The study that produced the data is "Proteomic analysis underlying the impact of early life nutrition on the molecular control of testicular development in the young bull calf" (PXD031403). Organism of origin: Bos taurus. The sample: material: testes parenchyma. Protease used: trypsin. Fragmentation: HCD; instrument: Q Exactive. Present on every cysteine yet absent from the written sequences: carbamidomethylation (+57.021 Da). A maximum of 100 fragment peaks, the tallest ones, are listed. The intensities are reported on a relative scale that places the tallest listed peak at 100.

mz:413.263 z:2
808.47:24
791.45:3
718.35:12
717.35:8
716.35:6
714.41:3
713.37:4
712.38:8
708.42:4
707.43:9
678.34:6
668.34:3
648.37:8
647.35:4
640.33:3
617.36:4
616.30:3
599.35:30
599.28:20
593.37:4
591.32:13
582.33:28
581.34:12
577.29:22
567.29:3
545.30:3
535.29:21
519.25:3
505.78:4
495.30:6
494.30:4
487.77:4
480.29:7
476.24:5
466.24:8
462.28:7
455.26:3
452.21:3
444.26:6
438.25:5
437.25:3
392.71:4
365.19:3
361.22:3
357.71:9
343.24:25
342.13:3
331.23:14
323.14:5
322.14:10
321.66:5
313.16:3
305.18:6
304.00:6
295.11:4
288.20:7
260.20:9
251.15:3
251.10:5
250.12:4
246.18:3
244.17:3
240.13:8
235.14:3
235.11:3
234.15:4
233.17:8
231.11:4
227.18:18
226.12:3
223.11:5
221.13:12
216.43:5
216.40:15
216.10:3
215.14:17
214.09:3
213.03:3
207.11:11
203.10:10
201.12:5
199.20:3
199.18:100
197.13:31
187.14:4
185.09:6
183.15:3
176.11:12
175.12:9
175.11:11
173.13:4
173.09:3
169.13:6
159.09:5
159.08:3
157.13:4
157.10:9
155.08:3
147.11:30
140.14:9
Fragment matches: y1 +K at 147.11; y2 +L at 260.20; y6 at 599.35; b2 +LI at 227.18; y6-NH3 at 582.33; a2 at 199.18
Possible sequences:
- LIANPGLK: moderate, 75%
- something else: very low, 25%
Measured neutral mass: 824.511 Da
Another precursor seems to contribute: IITTTNLHPVK [z=3] - y2 at 246.18; y3 at 343.24; y4 at 480.29; y5 at 593.37; y7 at 808.47